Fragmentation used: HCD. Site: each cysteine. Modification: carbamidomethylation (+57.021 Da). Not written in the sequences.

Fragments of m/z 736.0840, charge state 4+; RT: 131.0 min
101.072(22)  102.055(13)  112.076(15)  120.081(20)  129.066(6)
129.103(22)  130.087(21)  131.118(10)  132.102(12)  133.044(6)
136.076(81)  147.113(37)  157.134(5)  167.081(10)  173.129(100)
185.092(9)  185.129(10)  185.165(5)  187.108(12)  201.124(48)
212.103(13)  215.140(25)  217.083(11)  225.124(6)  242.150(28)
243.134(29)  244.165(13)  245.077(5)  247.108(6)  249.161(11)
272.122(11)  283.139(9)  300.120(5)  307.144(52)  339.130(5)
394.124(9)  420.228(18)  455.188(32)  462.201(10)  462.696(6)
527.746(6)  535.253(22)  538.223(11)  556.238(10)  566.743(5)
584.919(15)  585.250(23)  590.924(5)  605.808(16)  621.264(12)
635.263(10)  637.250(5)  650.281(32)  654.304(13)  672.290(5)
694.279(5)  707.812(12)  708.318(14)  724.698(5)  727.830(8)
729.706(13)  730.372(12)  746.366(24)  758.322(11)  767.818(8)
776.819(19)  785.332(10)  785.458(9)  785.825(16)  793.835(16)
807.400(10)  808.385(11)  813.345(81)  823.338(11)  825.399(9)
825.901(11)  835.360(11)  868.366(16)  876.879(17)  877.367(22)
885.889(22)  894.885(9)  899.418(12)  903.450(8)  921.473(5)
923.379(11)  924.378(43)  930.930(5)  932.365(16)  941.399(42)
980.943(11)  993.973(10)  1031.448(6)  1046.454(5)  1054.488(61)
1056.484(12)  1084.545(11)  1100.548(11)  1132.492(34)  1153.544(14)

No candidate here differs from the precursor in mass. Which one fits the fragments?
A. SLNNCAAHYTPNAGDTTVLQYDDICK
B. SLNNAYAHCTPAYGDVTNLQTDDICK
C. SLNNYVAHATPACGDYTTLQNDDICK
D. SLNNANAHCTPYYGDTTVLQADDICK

Option: A; peptide: SLNNCAAHYTPNAGDTTVLQYDDICK. The matched b and y ions number 19 for A, 9 for B, 6 for C and 7 for D.

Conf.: confident, 99%
Ion assignments: y1 147.11, y2 307.14, y3 420.23, y4 535.25, y5 650.28, y6 813.35, y7 941.40, y8 1054.49, y8^2+ 527.75, y9 1153.54, b2 201.12, b8 868.37, b9 1031.45, b10 1132.49, b10^2+ 566.74, b12^2+ 672.29, b13^2+ 707.81, b15^2+ 793.84, b17^2+ 894.89, y1-H2O 129.10, y1-NH3 130.09, y7-H2O 923.38, y7-NH3 924.38, y7-H2O^2+ 462.20, y7-NH3^2+ 462.70, b15-NH3^2+ 785.33, b16-H2O^2+ 835.36, b17-H2O^2+ 885.89, b20-NH3^2+ 1056.48, a2 173.13, int. AG 129.07, int. PN 212.10, int. DT 217.08, int. LQ 242.15, int. PNA 283.14, int. YDD 394.12, int. PNAGD 455.19, int. PNAGDT 556.24, immonium Q 101.07, immonium C(cam) 133.04, immonium Y 136.08, b13^2+ isotope 708.32